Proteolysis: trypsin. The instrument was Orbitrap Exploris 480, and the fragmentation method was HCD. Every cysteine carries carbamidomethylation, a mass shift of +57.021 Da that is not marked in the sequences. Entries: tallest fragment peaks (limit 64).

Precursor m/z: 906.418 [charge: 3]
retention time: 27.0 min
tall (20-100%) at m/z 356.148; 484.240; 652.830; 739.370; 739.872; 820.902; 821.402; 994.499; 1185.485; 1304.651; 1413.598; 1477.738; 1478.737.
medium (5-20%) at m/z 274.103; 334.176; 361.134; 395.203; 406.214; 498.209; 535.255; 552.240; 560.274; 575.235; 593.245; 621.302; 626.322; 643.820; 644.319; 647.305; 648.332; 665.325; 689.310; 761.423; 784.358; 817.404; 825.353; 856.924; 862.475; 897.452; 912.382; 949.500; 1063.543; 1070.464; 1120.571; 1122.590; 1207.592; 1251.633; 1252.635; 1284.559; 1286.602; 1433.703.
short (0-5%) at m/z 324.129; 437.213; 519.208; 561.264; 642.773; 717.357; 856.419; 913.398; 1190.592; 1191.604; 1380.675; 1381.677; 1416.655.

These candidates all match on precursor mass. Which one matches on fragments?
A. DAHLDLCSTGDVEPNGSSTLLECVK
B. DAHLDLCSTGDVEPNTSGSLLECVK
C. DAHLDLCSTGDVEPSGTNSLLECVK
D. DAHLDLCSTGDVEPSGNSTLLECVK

Choice D (DAHLDLCSTGDVEPSGNSTLLECVK). b and y ions matched: 23 for A, 21 for B, 23 for C and 25 for D.

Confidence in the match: very strong, 99%
What each peak is: int TGD at 274.103; b3 at 324.129; int STGD at 361.134; y3 at 406.214; b4 at 437.213; b9-H2O^2 at 498.209; y4 at 535.255; b5 at 552.240; b11^2 at 593.245; b12^2 at 642.773; y12-H2O^2 at 643.820; y12-NH3^2 at 644.319; b6-H2O at 647.305; y5 at 648.332; y12^2 at 652.830; b6 at 665.325; y13^2 at 717.357; y6 at 761.423; b7 at 825.353; y7 at 862.475; b8 at 912.382; y8 at 949.500; y9 at 1063.543; b10 at 1070.464; y10 at 1120.571; b11 at 1185.485; y11 at 1207.592; b12 at 1284.559; y12 at 1304.651; b13 at 1413.598; y13-NH3 at 1416.655; y13 at 1433.703